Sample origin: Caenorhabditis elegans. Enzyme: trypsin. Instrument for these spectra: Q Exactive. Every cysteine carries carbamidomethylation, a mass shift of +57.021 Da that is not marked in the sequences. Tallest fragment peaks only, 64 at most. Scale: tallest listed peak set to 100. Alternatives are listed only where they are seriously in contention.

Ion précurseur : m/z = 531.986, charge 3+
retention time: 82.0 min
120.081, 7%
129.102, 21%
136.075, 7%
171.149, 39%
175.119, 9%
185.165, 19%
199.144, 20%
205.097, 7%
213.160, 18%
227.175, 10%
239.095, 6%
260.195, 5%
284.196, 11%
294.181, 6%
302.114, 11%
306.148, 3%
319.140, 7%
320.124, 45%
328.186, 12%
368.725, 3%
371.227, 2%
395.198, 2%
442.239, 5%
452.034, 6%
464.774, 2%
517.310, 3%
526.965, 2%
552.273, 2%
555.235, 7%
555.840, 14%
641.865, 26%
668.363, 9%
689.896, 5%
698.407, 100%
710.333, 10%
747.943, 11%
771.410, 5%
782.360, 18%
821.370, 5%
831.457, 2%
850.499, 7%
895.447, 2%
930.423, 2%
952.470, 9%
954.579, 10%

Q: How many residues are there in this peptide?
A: It has 14 residues.

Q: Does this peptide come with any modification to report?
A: No, none.

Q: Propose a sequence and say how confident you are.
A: VVLGDRPIQVTLQR
ID confidence: 99%
Close rivals: none in contention

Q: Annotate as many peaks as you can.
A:
  175.119 y1
  517.310 y4
  954.579 y8
  555.840 y9++
  641.865 y11++
  698.407 y12++
  747.943 y13++
  199.144 b2
  689.896 y12-NH3++
  171.149 a2
  185.165 internal VL-CO
  213.160 internal VL
  442.239 internal LGDR

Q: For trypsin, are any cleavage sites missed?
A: No, none.

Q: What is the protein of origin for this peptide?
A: TraB domain-containing protein (CELE_F38A5.2, H2KZA2), residues 269 to 282.